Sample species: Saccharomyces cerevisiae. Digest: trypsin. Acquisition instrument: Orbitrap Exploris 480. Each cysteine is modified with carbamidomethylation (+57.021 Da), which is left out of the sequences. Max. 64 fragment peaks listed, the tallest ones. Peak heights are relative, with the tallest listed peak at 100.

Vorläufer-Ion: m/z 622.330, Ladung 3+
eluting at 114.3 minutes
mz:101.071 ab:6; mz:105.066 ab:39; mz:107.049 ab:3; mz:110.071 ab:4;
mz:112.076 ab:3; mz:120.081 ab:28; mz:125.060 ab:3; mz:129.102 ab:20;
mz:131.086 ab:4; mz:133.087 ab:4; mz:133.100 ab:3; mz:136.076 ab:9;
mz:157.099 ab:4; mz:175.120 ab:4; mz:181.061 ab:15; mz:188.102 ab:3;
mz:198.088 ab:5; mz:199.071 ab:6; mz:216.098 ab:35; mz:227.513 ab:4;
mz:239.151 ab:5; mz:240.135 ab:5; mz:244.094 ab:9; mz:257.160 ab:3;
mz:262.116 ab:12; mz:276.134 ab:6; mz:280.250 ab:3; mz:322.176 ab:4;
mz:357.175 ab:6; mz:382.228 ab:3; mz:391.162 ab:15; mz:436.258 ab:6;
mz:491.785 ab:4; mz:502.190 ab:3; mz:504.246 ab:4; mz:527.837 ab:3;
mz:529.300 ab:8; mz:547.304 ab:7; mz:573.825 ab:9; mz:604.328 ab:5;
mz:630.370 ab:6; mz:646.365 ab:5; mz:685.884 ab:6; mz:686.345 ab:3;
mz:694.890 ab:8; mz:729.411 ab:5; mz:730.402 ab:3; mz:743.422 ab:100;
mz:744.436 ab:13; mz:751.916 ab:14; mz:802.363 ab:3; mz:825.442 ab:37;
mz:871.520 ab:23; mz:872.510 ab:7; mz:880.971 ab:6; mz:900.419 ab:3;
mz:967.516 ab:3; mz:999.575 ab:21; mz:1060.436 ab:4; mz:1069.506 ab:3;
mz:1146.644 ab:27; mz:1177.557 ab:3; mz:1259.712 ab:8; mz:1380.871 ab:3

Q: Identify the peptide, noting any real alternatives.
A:
#1 SQFNELFQKPVCLVR (almost certain)

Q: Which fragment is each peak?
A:
Q immonium 101.07
F immonium 120.08
y1 175.12
a2 188.10
b2-H2O 198.09
b2-NH3 199.07
b2 216.10
int(NE) 244.09
y2-NH3 257.16
int(FN) 262.12
int(QF) 276.13
int(NEL) 357.18
int(FNE) 391.16
y7 2+ 436.26
y8-NH3 2+ 491.79
int(FNEL) 504.25
y4 547.30
y9 2+ 573.83
y10 2+ 630.37
y5 646.37
y11-H2O 2+ 685.88
y11 2+ 694.89
y6 743.42
y12 2+ 751.92
y13 2+ 825.44
y7 871.52
y14-NH3 2+ 880.97
y8 999.58
y9 1146.64
y10 1259.71

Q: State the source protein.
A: Small ribosomal subunit protein mS29 (RSM23, Q01163), residues 113 to 127.

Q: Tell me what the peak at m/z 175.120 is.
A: m/z 175.120 is due to y1, that is, the last residue (R), charge 1+.